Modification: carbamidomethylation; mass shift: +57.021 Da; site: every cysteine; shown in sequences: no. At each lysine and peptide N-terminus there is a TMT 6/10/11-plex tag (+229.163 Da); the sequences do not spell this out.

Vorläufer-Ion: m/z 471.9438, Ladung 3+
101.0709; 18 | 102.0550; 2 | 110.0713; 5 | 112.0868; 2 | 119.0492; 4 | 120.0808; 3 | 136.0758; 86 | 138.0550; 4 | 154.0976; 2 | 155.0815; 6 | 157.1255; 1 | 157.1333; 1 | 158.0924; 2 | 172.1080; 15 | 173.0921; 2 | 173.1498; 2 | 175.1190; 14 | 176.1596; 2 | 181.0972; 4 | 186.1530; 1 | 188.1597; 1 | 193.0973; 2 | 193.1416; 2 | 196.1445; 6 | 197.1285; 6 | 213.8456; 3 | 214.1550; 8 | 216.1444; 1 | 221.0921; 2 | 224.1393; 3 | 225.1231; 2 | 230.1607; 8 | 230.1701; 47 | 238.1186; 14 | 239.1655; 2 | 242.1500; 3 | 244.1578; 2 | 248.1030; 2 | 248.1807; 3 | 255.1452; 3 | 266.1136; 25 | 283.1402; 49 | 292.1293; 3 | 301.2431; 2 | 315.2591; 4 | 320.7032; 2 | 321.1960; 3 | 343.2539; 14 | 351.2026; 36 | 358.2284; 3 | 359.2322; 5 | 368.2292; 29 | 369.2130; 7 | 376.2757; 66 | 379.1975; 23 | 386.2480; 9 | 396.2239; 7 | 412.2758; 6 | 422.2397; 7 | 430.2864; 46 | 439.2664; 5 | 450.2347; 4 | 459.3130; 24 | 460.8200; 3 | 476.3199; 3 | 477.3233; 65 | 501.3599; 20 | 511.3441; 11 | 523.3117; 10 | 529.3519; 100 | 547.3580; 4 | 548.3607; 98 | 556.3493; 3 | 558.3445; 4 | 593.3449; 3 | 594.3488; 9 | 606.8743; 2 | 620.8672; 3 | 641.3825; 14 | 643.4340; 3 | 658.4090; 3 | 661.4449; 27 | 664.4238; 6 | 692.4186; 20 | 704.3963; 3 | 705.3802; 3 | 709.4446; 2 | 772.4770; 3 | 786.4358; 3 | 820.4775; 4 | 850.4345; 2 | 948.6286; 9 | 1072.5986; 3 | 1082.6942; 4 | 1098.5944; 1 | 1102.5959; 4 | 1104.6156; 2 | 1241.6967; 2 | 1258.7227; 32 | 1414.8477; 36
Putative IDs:
- LSVYQAM(+15.99)K	99%
PTMs: oxidation on M7 | Monoisotopic mass: 1412.8103 Da | Precursor mass error: -0.5 ppm | Organism: Homo sapiens | Precursor neutral mass: 1412.810 Da
Ions assigned:
y1 376.2757
y2 523.3117
y3 594.3488
b1 343.2539
b2 430.2864
b3 529.3519
b4 692.4186
b5 820.4775
y2-CH4SO 459.3130
y4-CH4SO 658.4090
y4-H2O 704.3963
y4-NH3 705.3802
b2-H2O 412.2758
b3-H2O 511.3441
a1 315.2591
a3 501.3599
a4 664.4238
imm Q 101.0709
imm Y 136.0758
tag ion 230.1701

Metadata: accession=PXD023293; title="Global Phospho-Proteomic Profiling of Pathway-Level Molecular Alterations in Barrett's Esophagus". Material from Homo sapiens was analysed. The sample: material: esophageal biopsy; multiplexed: Barrett's esophagus, paired adjacent normal and non-Barrett's control biopsies. Protein digestion was performed with trypsin. Which instrument? Q Exactive HF-X. Processing: isotope clusters collapsed and converted to charge 1; other peaks left as measured.